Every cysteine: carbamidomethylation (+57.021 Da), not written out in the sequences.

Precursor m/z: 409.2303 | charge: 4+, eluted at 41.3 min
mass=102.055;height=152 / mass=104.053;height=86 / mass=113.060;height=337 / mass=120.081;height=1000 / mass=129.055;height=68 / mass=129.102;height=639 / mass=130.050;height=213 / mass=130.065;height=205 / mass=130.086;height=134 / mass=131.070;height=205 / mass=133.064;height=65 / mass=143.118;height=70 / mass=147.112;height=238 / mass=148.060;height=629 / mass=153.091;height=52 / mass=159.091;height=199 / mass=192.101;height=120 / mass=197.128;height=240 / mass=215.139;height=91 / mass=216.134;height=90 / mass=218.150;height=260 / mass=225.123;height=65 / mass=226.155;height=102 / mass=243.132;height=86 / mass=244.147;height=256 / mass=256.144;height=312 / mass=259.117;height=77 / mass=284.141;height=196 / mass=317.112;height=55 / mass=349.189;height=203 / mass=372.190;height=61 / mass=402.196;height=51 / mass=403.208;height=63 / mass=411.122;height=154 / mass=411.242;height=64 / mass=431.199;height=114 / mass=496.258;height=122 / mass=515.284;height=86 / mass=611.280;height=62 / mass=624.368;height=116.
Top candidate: SKEGIPKLVADFMAK - 0.99
Formula: C74H124N18O21S
Share of listed intensity explained: 44%
Backbone bonds with an ion: 8 of 14
Protein match: All-trans-retinol dehydrogenase [NAD(+)] ADH1B (ADH1B, P00325)
Location: 325-339
Order not shown by the fragments: S1-K2, E3-G4, P6-A10
Interpreted peaks: 102.055: imm E; 104.053: imm M; 120.081: imm F; 129.102: y1-H2O; 130.086: y1-NH3; 147.112: y1; 216.134: b2; 218.150: y2; 349.189: y3; 402.196: b4; 496.258: y4; 515.284: b5; 611.280: y5; 624.368: internal-PKLVAD

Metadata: organism=Homo sapiens. Protein cleavage by trypsin. Spectra were acquired by HCD fragmentation.